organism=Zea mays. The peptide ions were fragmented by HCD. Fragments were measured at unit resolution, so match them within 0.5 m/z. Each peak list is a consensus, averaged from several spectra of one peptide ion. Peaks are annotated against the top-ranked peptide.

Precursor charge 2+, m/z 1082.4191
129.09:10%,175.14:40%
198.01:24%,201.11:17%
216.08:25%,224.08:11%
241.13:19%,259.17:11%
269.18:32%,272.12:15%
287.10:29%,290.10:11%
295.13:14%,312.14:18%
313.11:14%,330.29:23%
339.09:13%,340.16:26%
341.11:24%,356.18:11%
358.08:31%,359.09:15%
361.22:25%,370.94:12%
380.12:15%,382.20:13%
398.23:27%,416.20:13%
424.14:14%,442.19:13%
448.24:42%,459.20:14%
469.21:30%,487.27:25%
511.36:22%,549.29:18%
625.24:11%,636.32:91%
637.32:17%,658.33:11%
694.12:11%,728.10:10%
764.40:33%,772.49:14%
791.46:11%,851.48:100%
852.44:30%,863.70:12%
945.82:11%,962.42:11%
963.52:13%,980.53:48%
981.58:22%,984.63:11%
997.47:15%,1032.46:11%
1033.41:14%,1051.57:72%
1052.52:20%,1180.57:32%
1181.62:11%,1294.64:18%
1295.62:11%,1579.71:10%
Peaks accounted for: 851.48 (y8), 636.32 (y6), 1051.57 (y10), 980.53 (y9), 448.24 (y4), 175.14 (y1), 764.40 (y7), 269.18 (b4-H2O), 1180.57 (y11), 358.08 (b5), 852.44 (y8 isotope), 469.21 (b6-H2O), 287.10 (b4), 340.16 (b5-H2O), 361.22 (y3), 487.27 (b6), 216.08 (b3), 330.29 (a5), 981.58 (y9 isotope), 1052.52 (y10 isotope), 1294.64 (y12), 549.29 (y5), 637.32 (y6 isotope), 272.12 (y2-H2O), 772.49 (b9-H3PO4), 459.20 (a6), 963.52 (y9-NH3), 1181.62 (y11 isotope), 1295.62 (y12 isotope), 290.10 (y2), 259.17 (a4), 962.42 (y9-H2O), 1579.71 (y15-H3PO4), 129.09 (b2)
Peptide: AGSAAESS(+79.97)ENEAESQSTSADR, toss-up / AGSAAES(+79.97)SENEAESQSTSADR, toss-up
The site of the modification is ambiguous.